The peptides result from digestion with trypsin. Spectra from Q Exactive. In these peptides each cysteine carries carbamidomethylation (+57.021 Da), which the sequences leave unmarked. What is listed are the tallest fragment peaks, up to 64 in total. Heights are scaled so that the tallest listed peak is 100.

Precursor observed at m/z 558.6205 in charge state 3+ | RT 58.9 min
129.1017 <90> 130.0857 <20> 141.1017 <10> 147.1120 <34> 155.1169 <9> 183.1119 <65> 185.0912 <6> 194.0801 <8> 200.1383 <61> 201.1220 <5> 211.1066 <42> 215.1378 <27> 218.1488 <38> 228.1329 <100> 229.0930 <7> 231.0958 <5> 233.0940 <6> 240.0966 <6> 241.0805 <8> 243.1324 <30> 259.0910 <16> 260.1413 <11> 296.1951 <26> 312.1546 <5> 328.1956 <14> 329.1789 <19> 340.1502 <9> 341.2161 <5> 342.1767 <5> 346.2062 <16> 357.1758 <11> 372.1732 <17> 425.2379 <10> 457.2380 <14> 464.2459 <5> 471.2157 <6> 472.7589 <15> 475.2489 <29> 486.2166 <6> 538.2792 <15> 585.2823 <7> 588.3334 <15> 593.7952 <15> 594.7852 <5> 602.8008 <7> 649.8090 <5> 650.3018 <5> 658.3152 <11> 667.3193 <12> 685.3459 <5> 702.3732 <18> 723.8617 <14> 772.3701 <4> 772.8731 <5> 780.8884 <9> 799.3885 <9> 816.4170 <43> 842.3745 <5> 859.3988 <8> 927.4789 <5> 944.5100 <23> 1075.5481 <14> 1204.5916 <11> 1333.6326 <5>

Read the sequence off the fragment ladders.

Given a precursor m/z of 558.6205 and a charge of 3+, the neutral mass equals 1672.840 Da.

For the y series, read from the C-terminus and start from water plus a proton (19.018):
y1 147.1120: +128.0942 = K
y2 218.1488: +71.0368 = A
y3 346.2062: +128.0574 = Q
y4 475.2489: +129.0427 = E
y5 588.3334: +113.0845 = L/I
y6 702.3732: +114.0398 = N
y7 816.4170: +114.0438 = N
y8 944.5100: +128.0930 = K
y9 1075.5481: +131.0381 = M
y10 1204.5916: +129.0435 = E
y11 1333.6326: +129.0410 = E
The whole peptide (MH+) lies 340.21 above the last y ion, matching residues not identified by this step

Reading the b ions from the N-terminus, with a proton (1.007) as the start:
b2 228.1329: +227.1256 = maybe A + R, or L/I + N, or Q + V; order not shown
b3 341.2161: +113.0832 = L/I

So far the sequence reads <gap 227.1256>LEEMKNNLEQAK, with masses in place of the unread parts. Leu and Ile weigh the same, so both are written L.

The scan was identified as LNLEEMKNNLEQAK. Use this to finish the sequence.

227.1256 = LN (calculated 227.127)
Its calculated mass is 1672.845 Da, and the precursor gives 1672.840.

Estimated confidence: 99%
Peak annotations: 129.1017 -> y1-H2O | 130.0857 -> y1-NH3 | 147.1120 -> y1 | 200.1383 -> a2 | 201.1220 -> y2-NH3 | 211.1066 -> b2-NH3 | 215.1378 -> internal-LE-CO | 218.1488 -> y2 | 228.1329 -> b2 | 229.0930 -> internal-NN | 231.0958 -> internal-EE-CO | 241.0805 -> internal-EE-H2O | 243.1324 -> internal-LE | 259.0910 -> internal-EE | 260.1413 -> internal-MK | 328.1956 -> y3-H2O | 329.1789 -> y3-NH3 | 341.2161 -> b3 | 342.1767 -> internal-NNL | 346.2062 -> y3 | 357.1758 -> internal-NLE | 372.1732 -> internal-LEE | 457.2380 -> y4-H2O | 464.2459 -> y8-NH3^2+ | 471.2157 -> internal-NNLE | 472.7589 -> y8^2+ | 475.2489 -> y4 | 486.2166 -> internal-NLEE | 538.2792 -> y9^2+ | 588.3334 -> y5 | 593.7952 -> y10-H2O^2+ | 602.8008 -> y10^2+ | 658.3152 -> y11-H2O^2+ | 667.3193 -> y11^2+ | 685.3459 -> y6-NH3 | 702.3732 -> y6 | 723.8617 -> y12^2+ | 772.3701 -> y13-NH3^2+ | 772.8731 -> y13-NH3^2+ iso1 | 780.8884 -> y13^2+ | 799.3885 -> y7-NH3 | 816.4170 -> y7 | 927.4789 -> y8-NH3 | 944.5100 -> y8 | 1075.5481 -> y9 | 1204.5916 -> y10 | 1333.6326 -> y11